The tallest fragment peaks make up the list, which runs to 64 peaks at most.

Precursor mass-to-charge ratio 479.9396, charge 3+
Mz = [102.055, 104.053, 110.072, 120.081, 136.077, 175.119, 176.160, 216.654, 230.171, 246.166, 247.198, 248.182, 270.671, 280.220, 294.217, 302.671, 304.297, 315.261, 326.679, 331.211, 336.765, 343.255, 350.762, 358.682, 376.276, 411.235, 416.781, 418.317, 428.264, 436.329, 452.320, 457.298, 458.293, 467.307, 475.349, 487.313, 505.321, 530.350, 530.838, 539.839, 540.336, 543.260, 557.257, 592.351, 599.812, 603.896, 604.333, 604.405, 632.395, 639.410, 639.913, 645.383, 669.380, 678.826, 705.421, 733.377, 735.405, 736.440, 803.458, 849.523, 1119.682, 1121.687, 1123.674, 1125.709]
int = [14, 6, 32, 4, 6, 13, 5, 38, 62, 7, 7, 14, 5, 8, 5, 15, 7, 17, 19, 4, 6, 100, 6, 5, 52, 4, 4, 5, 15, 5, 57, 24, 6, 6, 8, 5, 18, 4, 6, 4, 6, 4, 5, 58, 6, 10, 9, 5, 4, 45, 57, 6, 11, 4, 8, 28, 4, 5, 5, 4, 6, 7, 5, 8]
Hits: {"(+229.16)-LNM(+15.99)ELSEK(+229.16)": 0.99}
Mods: a TMT 6/10/11-plex tag on the N-terminus, oxidation on M3 and a TMT 6/10/11-plex tag on K8 | Taxon: Rattus norvegicus | Neutral mass: 1436.797 Da | Residues whose order the peaks leave open: none
Annotated peaks:
immonium E: 102.06
immonium M: 104.05
intact tag: 230.17
a1: 315.26
b1: 343.26
y1: 376.28
b2: 457.30
y2-H2O: 487.31
y2: 505.32
b3-CH4SO: 540.34
y3: 592.35
b3: 604.33
b4-CH4SO: 669.38
b4: 733.38

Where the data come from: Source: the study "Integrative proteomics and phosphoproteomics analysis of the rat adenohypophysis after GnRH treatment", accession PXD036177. Source organism: Rattus norvegicus. Protease for the digest: trypsin. Note that the data were acquired on Q Exactive HF with HCD fragmentation.